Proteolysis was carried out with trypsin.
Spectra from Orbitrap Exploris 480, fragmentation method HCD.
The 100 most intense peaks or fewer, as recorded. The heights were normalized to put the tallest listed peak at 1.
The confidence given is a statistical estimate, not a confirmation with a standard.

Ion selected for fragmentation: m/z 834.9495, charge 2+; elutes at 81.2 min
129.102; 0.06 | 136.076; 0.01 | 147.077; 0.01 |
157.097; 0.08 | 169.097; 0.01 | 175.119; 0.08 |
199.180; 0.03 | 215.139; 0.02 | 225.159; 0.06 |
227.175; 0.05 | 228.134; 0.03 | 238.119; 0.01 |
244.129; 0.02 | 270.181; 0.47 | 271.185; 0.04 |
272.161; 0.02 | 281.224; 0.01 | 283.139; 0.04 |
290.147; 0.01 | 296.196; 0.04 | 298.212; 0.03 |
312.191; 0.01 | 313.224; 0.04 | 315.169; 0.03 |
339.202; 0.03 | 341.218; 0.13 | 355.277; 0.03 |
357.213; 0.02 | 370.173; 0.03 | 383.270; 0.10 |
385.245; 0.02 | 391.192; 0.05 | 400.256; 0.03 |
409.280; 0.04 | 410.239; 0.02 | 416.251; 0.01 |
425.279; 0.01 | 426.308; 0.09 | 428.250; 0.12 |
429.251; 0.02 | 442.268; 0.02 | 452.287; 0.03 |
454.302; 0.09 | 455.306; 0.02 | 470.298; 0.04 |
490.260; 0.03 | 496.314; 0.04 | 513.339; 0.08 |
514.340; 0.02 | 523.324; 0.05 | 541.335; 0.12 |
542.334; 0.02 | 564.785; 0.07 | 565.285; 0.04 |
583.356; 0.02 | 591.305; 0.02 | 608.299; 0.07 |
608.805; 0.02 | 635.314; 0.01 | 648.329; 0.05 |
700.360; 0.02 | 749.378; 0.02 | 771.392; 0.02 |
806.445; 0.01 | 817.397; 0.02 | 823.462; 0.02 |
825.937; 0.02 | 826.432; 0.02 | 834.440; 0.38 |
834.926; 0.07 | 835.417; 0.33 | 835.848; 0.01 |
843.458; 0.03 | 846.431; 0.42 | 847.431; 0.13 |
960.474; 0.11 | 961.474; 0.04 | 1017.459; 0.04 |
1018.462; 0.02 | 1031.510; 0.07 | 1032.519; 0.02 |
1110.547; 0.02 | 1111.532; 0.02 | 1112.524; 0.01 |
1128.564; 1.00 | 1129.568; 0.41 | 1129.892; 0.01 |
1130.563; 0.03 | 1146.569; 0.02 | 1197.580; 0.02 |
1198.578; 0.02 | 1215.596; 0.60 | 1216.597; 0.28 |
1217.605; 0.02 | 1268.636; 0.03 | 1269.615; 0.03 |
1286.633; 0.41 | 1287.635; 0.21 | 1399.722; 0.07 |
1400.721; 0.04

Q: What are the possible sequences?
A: GVLLASPANPTGTVTDR, 0.99

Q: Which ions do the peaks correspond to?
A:
  129.102 a2
  157.097 b2
  169.097 int(PA)
  175.119 y1
  199.180 int(LL-CO)
  227.175 int(LL)
  270.181 b3
  271.185 b3 13C
  272.161 int(LAS)
  283.139 int(PAN)
  290.147 y2
  298.212 int(LLA)
  370.173 int(SPAN)
  385.245 int(LLAS)
  391.192 y3
  426.308 a5
  454.302 b5
  455.306 b5 13C
  490.260 y4
  513.339 a6
  514.340 a6 13C
  523.324 b6-H2O
  541.335 b6
  542.334 b6 13C
  564.785 y11++
  565.285 y11++ 13C
  591.305 y5
  608.299 y12++
  608.805 y12++ 13C
  648.329 y6
  700.360 y14++
  749.378 y7
  806.445 y16++
  823.462 b9
  825.937 p-H2O++
  826.432 p-H2O++ 13C
  846.431 y8
  847.431 y8 13C
  960.474 y9
  961.474 y9 13C
  1031.510 y10
  1032.519 y10 13C
  1110.547 y11-H2O
  1111.532 y11-NH3
  1128.564 y11
  1129.568 y11 13C
  1130.563 y11 13C2
  1197.580 y12-H2O
  1198.578 y12-H2O 13C
  1215.596 y12
  1216.597 y12 13C
  1217.605 y12 13C2
  1269.615 y13-NH3
  1286.633 y13
  1287.635 y13 13C
  1399.722 y14
  1400.721 y14 13C